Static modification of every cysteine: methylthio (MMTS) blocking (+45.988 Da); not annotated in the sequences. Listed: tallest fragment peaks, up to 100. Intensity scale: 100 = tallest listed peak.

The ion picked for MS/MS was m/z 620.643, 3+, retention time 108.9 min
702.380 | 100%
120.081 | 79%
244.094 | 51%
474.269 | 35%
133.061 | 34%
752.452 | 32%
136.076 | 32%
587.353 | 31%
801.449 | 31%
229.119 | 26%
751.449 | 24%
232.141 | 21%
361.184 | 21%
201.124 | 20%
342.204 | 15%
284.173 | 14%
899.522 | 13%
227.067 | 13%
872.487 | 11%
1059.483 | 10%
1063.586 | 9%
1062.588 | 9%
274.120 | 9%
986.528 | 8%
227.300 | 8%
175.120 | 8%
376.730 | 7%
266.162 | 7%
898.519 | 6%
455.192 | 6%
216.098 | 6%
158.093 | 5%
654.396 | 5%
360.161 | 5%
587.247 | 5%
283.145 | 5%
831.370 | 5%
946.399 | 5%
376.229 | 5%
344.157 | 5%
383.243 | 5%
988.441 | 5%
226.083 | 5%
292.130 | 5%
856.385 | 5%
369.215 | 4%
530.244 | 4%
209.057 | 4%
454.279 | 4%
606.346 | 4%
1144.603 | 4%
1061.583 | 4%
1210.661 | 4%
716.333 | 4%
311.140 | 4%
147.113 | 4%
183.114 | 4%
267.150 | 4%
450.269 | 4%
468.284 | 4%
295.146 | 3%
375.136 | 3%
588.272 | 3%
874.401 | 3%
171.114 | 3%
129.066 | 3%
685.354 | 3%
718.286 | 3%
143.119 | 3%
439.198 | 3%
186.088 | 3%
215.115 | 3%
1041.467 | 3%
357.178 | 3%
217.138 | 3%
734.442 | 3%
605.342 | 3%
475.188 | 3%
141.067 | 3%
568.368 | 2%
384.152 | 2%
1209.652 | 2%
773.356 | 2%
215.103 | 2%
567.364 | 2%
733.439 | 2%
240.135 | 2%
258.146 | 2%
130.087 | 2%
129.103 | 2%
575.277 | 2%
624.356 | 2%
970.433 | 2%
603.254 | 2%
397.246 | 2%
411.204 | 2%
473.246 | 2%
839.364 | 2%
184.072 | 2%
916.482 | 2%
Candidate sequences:
  IDLMDQGTNAVDILEGR 99%
Modified residues: none; Monoisotopic mass: 1858.9095 Da; Share of listed intensity explained: 50%; Precursor neutral mass: 1858.907 Da
Labelled peaks:
mz,ion
175.120,y1
232.141,y2
361.184,y3
474.269,y4
587.353,y5
702.380,y6
801.449,y7
872.487,y8
986.528,y9
1144.603,y11
229.119,b2
342.204,b3
473.246,b4
588.272,b5
716.333,b6
773.356,b7
874.401,b8
988.441,b9
1059.483,b10
158.093,y1-NH3
215.115,y2-NH3
344.157,y3-NH3
685.354,y6-NH3
856.385,b8-H2O
970.433,b9-H2O
1041.467,b10-H2O
201.124,a2
143.119,internal AV-CO
171.114,internal AV
186.088,internal QG
215.103,internal VD
216.098,internal TN
244.094,internal DQ
360.161,internal DLM
375.136,internal MDQ
475.188,internal DLMD

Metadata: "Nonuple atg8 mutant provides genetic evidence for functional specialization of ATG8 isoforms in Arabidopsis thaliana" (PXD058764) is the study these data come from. Organism of origin: Arabidopsis thaliana. Experimental condition: strain: Col-0; material: seedlings, 7-day-old; extract: streptavidin pull-down of biotinylated proteins, on-bead trypsin digest. Protein digestion was performed with trypsin. MS/MS on Orbitrap Exploris 480, fragmentation by HCD.